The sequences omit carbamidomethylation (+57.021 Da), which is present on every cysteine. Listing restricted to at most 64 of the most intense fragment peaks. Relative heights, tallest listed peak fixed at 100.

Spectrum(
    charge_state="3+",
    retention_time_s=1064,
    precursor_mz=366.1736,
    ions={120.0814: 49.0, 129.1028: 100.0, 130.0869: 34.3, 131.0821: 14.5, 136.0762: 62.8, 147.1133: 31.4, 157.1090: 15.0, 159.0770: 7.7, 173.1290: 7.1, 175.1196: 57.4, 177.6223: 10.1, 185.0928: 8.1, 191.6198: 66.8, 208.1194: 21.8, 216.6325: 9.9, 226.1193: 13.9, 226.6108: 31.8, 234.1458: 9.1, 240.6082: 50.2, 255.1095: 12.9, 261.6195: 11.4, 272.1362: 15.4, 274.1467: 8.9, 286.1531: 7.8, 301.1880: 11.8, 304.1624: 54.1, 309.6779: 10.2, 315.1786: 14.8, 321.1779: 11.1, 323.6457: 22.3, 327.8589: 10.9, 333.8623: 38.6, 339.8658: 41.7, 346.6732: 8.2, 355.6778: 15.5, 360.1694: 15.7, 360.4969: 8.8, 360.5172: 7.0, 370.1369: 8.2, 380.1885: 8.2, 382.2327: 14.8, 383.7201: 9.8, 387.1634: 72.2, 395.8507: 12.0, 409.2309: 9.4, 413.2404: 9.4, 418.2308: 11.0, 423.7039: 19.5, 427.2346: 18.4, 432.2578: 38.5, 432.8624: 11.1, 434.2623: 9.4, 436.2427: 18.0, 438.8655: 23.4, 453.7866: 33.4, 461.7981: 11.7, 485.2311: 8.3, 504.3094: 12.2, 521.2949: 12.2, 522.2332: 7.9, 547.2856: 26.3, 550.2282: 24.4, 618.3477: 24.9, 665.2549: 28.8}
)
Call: DRDYDKER
Probability correct: 99%
Alternatives: none found
Modifications: none
Calculated mass: 1095.4945 Da
Error: +4.1 ppm
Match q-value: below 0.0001
Protein match: Pre-mRNA-splicing factor 38B (PRPF38B, Q5VTL8)
Residues: 367-374
Protein's organism: Homo sapiens
Precursor neutral mass: 1095.499 Da
Assignments:
m/z 136.0762: imm(Y)
m/z 157.1090: y1-18
m/z 175.1196: y1
m/z 208.1194: y3-17^2
m/z 216.6325: y3^2
m/z 255.1095: b2-17
m/z 272.1362: b2
m/z 274.1467: y4^2
m/z 286.1531: y2-18
m/z 304.1624: y2
m/z 346.6732: y5-18^2
m/z 355.6778: y5^2
m/z 360.1694: parent-18^3
m/z 360.4969: parent-17^3
m/z 370.1369: b3-17
m/z 387.1634: b3
m/z 432.2578: y3
m/z 522.2332: a4
m/z 547.2856: y4
m/z 550.2282: b4
m/z 665.2549: b5

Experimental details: The sample was prepared from Homo sapiens. Recorded for this sample: strain: A375 melanoma cell line; material: cells; extract: streptavidin enrichment of biotinylated proteins. The enzyme used for digestion was trypsin. Acquired on Q Exactive with HCD.